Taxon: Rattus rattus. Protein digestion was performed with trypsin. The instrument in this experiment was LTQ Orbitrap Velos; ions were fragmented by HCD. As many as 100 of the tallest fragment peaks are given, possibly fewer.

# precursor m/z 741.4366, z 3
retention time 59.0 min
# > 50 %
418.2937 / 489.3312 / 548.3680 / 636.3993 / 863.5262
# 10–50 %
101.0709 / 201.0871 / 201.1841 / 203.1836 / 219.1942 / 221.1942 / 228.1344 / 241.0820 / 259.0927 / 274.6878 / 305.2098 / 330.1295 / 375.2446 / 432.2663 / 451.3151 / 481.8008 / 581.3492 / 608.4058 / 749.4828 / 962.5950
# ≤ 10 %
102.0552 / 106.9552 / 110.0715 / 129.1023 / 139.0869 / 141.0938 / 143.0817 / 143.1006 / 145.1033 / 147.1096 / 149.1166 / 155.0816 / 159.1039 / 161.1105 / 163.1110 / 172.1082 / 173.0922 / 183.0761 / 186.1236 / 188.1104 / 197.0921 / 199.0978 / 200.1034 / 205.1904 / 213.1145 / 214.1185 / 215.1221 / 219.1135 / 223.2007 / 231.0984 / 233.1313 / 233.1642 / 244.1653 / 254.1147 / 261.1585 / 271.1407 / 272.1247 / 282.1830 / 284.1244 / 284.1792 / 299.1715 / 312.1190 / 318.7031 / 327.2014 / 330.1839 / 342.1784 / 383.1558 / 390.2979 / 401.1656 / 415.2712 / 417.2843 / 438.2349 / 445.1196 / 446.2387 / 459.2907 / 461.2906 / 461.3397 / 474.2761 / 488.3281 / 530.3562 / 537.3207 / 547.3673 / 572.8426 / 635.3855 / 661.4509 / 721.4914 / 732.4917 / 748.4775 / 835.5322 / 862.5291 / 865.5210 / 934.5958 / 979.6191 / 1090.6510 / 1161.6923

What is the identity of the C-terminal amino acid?
Lysine (K).

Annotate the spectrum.
101.0709 immonium Q, 102.0552 immonium E, 143.0817 AA internal, 172.1082 QA-CO internal, 173.0922 AE-CO internal, 183.0761 AE-H2O internal, 186.1236 NV-CO internal, 200.1034 QA internal, 201.0871 AE internal, 214.1185 NV internal, 219.1135 AF internal, 228.1344 LN internal, 231.0984 EE-CO internal, 233.1642 FL-CO internal, 241.0820 EE-H2O internal, 254.1147 AAE-H2O internal, 259.0927 EE internal, 261.1585 FL internal, 271.1407 QAA internal, 272.1247 AAE internal, 274.6878 y2²⁺, 282.1830 ALP internal, 299.1715 VQA internal, 305.2098 whole tag, 312.1190 AEE-H2O internal, 327.2014 LNV internal, 330.1295 AEE internal, 342.1784 NVQ internal, 390.2979 a1, 401.1656 AAEE internal, 418.2937 b1, 446.2387 AFLN internal, 451.3151 y1, 461.3397 a2, 474.2761 FLNV internal, 489.3312 b2, 530.3562 y2-H2O, 548.3680 y2, 608.4058 a3, 636.3993 b3, 661.4509 y3, 721.4914 a4, 732.4917 y4, 749.4828 b4, 835.5322 a5, 863.5262 b5, 934.5958 a6, 962.5950 b6, 1090.6510 b7, 1161.6923 b8

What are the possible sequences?
[iTRAQ8plex]-LAFLNVQAAEEALPK[iTRAQ8plex], high

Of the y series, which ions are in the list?
y1, y2, y3 and y4.

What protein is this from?
Glycerol-3-phosphate dehydrogenase, mitochondrial (Gpd2, P35571, Rattus norvegicus), residues 558 to 572.

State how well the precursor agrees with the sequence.
The m/z should be 741.4383 in theory, so the error is -2.3 ppm.